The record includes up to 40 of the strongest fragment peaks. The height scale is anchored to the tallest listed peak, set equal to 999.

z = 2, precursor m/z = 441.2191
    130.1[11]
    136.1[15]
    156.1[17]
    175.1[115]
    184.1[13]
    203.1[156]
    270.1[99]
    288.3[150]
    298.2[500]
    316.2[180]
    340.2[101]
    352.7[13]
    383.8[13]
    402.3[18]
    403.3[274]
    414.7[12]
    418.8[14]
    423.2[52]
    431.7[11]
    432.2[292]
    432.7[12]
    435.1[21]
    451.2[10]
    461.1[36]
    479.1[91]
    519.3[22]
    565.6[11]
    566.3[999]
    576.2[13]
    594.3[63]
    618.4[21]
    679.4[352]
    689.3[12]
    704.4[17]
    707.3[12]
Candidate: DSLYDLR (very strong, 99%)
Modifications: none
Monoisotopic mass: 880.4290 Da
Precursor mass error: -6.1 ppm
Share of listed intensity explained: 91%
Backbone bonds with an ion: 4 of 6
Protein's organism: Prymnesium parvum
Explained peaks:
    130.1[11] [?]
    136.1[15] [?]
    156.1[17] [?]
    175.1[115] [y1 or a2]
    184.1[13] [?]
    203.1[156] [b2]
    270.1[99] [y2-18]
    288.3[150] [y2]
    298.2[500] [b3-18]
    316.2[180] [b3]
    340.2[101] [y5^2]
    352.7[13] [?]
    383.8[13] [?]
    402.3[18] [?]
    403.3[274] [y3]
    414.7[12] [?]
    418.8[14] [?]
    423.2[52] [?]
    431.7[11] [?]
    432.2[292] [precursor-18^2]
    432.7[12] [?]
    435.1[21] [?]
    451.2[10] [?]
    461.1[36] [b4-18]
    479.1[91] [b4]
    519.3[22] [?]
    565.6[11] [?]
    566.3[999] [y4]
    576.2[13] [?]
    594.3[63] [b5]
    618.4[21] [?]
    679.4[352] [y5]
    689.3[12] [?]
    704.4[17] [?]
    707.3[12] [?]

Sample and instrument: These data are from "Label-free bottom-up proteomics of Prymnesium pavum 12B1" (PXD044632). This one is from Prymnesium parvum. Experimental condition: strain: 12B1; material: lyophilized cell pellet; extract: tryptic peptides (urea/SDS lysate). Protein digestion was performed with trypsin. Peptides were fragmented with CID and the spectra were recorded on Orbitrap Fusion. The fragment scans are low resolution (about ±0.5 m/z).